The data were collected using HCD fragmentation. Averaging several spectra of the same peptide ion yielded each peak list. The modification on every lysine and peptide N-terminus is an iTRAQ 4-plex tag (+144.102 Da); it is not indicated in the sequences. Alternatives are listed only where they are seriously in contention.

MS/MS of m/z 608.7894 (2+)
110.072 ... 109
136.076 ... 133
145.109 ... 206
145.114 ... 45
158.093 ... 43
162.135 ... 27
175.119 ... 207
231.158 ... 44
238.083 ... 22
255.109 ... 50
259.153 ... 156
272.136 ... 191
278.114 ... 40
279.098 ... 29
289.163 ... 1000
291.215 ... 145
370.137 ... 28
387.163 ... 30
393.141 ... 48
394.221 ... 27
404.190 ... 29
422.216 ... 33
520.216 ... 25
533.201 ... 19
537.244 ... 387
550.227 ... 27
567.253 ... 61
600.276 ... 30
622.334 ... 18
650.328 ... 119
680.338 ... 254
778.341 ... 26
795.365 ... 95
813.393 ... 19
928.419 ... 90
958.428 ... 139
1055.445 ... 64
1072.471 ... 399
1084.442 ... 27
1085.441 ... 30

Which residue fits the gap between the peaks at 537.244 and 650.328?
gap=113.084; residue=leucine or isoleucine (L/I); residue mass=113.084

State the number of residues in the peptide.
It contains 8 residues.

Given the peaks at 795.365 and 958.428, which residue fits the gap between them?
The residue mass of tyrosine (Y) is 163.063, which matches the gap of 163.063.

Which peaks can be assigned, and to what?
136.076	imm. Y
145.109	tag ion
158.093	y1-17
175.119	y1
231.158	a1
259.153	b1
272.136	y2-17
279.098	internal-YD
289.163	y2
387.163	y3-17
393.141	internal-YDN
394.221	a2
404.190	y3
422.216	b2
520.216	b3-17
537.244	b3
550.227	y4-17
567.253	y4
600.276	precursor-17^2
622.334	a4
650.328	b4
680.338	y5
778.341	y6-17
795.365	y6
813.393	b5
928.419	b6
958.428	y7

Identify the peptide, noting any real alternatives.
* NYDIYDNR | almost certain, 99%

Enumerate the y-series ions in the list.
y1, y2, y3, y4, y5, y6 and y7.